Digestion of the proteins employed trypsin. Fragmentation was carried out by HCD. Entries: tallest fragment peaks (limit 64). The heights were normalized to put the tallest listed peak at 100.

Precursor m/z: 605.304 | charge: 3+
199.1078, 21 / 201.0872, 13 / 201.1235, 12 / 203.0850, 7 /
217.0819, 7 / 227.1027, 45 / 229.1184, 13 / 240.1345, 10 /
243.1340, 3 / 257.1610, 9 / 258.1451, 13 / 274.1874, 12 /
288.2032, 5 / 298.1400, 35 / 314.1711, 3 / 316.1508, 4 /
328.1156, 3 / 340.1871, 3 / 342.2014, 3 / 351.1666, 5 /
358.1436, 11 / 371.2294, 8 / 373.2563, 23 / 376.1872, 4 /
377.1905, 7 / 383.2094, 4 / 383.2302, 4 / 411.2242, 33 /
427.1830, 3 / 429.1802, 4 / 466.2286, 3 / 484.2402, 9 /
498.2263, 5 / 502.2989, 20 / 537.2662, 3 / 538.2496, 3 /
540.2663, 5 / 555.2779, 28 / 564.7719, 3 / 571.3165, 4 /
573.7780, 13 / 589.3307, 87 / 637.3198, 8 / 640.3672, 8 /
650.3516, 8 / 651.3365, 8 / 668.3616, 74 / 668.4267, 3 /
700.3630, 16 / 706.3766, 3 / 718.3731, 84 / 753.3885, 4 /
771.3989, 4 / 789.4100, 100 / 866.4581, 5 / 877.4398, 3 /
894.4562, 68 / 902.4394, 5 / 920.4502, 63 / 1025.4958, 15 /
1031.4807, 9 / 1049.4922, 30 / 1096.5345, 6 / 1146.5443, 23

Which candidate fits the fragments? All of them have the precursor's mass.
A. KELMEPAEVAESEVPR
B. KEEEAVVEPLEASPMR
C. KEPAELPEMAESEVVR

Which one? C, KEPAELPEMAESEVVR. Looking at matched b and y ions, we get 2 for A, 1 for B and 17 for C.

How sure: 0.98
Explained peaks: 789.4100 y7; 589.3307 y5; 718.3731 y6; 668.3616 b6; 894.4562 b8; 920.4502 y8; 227.1027 internal-EP; 298.1400 internal-EPA; 411.2242 internal-PAEL; 1049.4922 y9; 555.2779 b5; 1146.5443 y10; 373.2563 y3; 199.1078 internal-EP-CO; 502.2989 y4; 700.3630 y6-H2O; 1025.4958 b9; 201.0872 internal-AE; 573.7780 y10²⁺; 229.1184 internal-EV; 258.1451 b2; 201.1235 internal-EV-CO; 274.1874 y2; 358.1436 internal-PEM; 240.1345 b2-H2O; 1031.4807 y9-H2O; 257.1610 y2-NH3; 637.3198 internal-PAELPE; 651.3365 b6-NH3; 650.3516 b6-H2O; 640.3672 a6; 217.0819 internal-ES; 203.0850 internal-MA; 1096.5345 b10; 866.4581 a8; 902.4394 y8-H2O; 429.1802 internal-PEMA; 316.1508 internal-SEV; 383.2094 b7²⁺; 771.3989 y7-H2O; 571.3165 y5-H2O; 564.7719 y10-H2O²⁺; 340.1871 internal-ELP; 243.1340 internal-EL; 537.2662 b5-H2O; 314.1711 internal-AEL; 427.1830 internal-EPAE; 538.2496 b5-NH3